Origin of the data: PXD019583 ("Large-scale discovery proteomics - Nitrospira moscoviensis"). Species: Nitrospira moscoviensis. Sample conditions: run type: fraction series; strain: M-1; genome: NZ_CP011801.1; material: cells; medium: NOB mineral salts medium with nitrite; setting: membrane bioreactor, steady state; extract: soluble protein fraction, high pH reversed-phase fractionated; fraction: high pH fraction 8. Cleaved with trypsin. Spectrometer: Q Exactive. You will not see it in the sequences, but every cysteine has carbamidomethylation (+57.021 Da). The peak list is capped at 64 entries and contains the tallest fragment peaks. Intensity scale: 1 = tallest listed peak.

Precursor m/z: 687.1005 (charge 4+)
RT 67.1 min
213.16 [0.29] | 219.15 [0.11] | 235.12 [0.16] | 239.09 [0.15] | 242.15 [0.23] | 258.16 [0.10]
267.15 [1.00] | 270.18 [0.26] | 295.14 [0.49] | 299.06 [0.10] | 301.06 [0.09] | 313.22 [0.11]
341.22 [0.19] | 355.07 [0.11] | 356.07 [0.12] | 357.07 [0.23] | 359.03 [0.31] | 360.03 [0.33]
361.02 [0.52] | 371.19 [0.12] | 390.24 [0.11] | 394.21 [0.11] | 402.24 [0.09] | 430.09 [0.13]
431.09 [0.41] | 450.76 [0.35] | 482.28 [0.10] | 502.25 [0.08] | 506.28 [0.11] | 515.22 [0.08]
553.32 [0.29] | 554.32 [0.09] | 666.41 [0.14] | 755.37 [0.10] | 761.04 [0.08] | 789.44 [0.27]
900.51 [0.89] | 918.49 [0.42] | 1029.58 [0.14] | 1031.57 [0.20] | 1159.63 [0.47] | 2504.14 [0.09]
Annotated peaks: 482.28 (y4) | 553.32 (y5 +A) | 666.41 (y6 +L) | 402.24 (y7(2+) +H) | 900.51 (y8 +P) | 450.76 (y8(2+)) | 918.49 (y18(2+)) | 295.14 (b2 +FF) | 394.21 (b3 +V) | 755.37 (b22(3+)) | 506.28 (y9-NH3(2+)) | 515.22 (b9-H2O(2+)) | 267.15 (a2) | 235.12 (PH internal) | 242.15 (LQ internal)
Call: FFVAQDDSHSAGSLAALQPHLAHLGR
Posterior probability: 90%
Elemental formula: C122H185N37O36; Precursor error: -2.0 ppm; Cleavages seen: 8 of 25; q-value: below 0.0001; Organism: Nitrospira moscoviensis; Stretches of unproven order: A4-S8, H9-Q18, H23-R26
Probable co-eluting peptide: VIGAIESALQTAAK (2+), giving 213.16 (b2) | 270.18 (b3) | 341.22 (b4) | 390.24 (y4) | 789.44 (y8) | 1031.57 (y10) | 1159.63 (y12)